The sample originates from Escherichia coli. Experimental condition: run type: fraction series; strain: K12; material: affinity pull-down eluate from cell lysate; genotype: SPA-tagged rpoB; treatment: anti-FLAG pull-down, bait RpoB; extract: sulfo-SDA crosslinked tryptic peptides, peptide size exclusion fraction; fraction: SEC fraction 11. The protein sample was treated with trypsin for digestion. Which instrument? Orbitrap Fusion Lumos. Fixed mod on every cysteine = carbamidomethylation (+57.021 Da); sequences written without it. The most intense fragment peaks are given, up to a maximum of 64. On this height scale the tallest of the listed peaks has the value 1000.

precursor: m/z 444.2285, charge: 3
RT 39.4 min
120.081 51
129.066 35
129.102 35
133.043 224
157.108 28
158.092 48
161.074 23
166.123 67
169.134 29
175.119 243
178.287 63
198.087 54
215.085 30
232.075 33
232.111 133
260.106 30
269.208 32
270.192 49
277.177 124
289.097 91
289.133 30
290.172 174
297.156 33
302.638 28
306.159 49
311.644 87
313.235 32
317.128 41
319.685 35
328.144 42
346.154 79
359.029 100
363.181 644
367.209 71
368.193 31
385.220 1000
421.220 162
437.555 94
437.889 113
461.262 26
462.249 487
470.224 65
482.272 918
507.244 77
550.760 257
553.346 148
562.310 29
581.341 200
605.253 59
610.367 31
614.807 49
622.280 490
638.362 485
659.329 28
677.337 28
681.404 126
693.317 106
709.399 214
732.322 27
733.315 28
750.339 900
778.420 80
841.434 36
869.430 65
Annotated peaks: 129.066 -> int(GA), 133.043 -> imm. C(cam), 157.108 -> y1-H2O+, 158.092 -> y1-NH3+, 175.119 -> y1+, 232.075 -> int(AC), 232.111 -> int(CV-CO), 260.106 -> int(CV), 270.192 -> b2+, 289.097 -> int(GAC), 289.133 -> y2-NH3+, 306.159 -> y2+, 311.644 -> y5++, 317.128 -> int(CVG), 319.685 -> b6++, 346.154 -> y3-NH3+, 363.181 -> y3+, 367.209 -> b3-H2O+, 368.193 -> b3-NH3+, 385.220 -> b3+, 462.249 -> y4+, 482.272 -> b4+, 553.346 -> a5+, 581.341 -> b5+, 605.253 -> y5-NH3+, 610.367 -> a6+, 622.280 -> y5+, 638.362 -> b6+, 681.404 -> a7+, 693.317 -> y6+, 709.399 -> b7+, 733.315 -> y7-NH3+, 750.339 -> y7+, 841.434 -> a8+, 869.430 -> b8+
Matches:
  RIDPVGACVGMR (0.99)
PTMs: only the fixed ones | Formula: C54H95N19O16S2 | Monoisotopic mass: 1329.6646 Da | Error: -0.7 ppm | Matched intensity: 79% | Bonds covered: 10 of 11 | Measured neutral mass: 1329.664 Da | Residues whose order the peaks leave open: R1-I2